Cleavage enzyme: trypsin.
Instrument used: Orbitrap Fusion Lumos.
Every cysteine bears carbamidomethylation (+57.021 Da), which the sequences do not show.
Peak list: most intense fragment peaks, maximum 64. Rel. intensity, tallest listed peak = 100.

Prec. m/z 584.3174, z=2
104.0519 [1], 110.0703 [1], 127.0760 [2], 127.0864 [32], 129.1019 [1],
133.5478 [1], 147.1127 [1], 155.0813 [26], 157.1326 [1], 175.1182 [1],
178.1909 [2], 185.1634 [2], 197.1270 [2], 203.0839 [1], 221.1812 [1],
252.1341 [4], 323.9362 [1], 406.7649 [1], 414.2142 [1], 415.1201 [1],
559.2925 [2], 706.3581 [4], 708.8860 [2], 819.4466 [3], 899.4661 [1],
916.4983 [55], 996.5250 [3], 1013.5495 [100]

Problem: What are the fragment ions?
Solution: 175.1182 y1, 559.2925 y4, 706.3581 y5, 819.4466 y6, 916.4983 y7, 1013.5495 y8, 155.0813 b2, 252.1341 b3, 899.4661 y7-NH3, 996.5250 y8-NH3, 127.0864 a2

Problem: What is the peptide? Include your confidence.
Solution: GPPPLFQQQR, probability 99%

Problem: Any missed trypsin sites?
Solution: No, none.

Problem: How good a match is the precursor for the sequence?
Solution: The m/z calculates to 584.3171, so the error is +0.5 ppm.

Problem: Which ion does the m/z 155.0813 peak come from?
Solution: The signal at m/z 155.0813 corresponds to b2, namely the first 2 residues (GP), charge 1+.